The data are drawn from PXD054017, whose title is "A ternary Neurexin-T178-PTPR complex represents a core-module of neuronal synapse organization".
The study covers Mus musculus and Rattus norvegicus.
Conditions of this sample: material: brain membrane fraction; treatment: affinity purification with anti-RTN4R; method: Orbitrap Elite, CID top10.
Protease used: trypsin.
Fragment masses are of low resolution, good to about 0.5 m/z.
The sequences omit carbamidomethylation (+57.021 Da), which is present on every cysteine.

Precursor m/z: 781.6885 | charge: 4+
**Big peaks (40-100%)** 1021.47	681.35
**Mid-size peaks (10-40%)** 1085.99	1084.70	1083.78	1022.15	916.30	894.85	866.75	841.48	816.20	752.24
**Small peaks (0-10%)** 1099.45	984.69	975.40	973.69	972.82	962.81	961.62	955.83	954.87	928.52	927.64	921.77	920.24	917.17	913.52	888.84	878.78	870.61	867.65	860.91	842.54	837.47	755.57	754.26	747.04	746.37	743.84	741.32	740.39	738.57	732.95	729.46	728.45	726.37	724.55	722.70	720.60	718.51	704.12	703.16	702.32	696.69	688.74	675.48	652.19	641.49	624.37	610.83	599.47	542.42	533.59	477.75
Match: [Formyl]-TLTVERLLEPLVTQVTTLVNTSNKGPSGK, 70%
Precursor neutral mass: 3122.725 Da
Fragment ions: y15²⁺ (752.24), y16²⁺ (816.20), y17²⁺ (866.75), y18²⁺ (916.30), y20²⁺ (1021.47), y20³⁺ (681.35), y21²⁺ (1085.99), y25³⁺ (894.85), y27³⁺ (961.62), b6 (728.45), b7 (841.48), b8 (954.87), b9 (1083.78), b6 13C (729.46), b7 13C (842.54), b9 13C (1084.70)